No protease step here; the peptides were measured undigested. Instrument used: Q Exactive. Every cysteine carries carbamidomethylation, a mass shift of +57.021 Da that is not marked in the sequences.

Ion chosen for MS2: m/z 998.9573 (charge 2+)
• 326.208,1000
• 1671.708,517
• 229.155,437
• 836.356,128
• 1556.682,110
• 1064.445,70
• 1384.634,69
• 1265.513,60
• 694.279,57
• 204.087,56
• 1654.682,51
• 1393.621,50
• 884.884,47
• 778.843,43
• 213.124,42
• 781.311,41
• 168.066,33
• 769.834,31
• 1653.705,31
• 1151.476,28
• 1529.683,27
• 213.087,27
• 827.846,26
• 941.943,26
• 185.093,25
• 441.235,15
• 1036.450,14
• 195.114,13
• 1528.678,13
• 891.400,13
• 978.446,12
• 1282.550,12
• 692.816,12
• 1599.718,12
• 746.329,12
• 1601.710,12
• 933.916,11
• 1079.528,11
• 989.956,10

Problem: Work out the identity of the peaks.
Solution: 229.155 is y2; 326.208 is y3; 441.235 is y4; 694.279 is b6; 781.311 is b7; 1064.445 is b9; 1151.476 is b10; 1265.513 is b11; 1393.621 is b12; 1556.682 is b13; 778.843 is b13^2; 1671.708 is b14; 836.356 is b14^2; 884.884 is b15^2; 769.834 is b13-H2O^2; 1653.705 is b14-H2O; 1654.682 is b14-NH3; 827.846 is b14-NH3^2; 1036.450 is a9; 1528.678 is a13; 989.956 is precursor-H2O^2; 185.093 is SP internal; 195.114 is PP internal; 213.087 is DP internal

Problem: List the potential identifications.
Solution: DGDSYRSPWSNKYDPPL (prob. 99%)

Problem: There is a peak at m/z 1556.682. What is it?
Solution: The m/z 1556.682 peak is b13, meaning the first 13 residues (DGDSYRSPWSNKY), charge 1+.

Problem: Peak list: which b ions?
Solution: b6, b7, b9, b10, b11, b12, b13, b14 and b15.

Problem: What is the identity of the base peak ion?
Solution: mz=326.208; ion=y3; description=the last 3 residues (PPL), charge 1+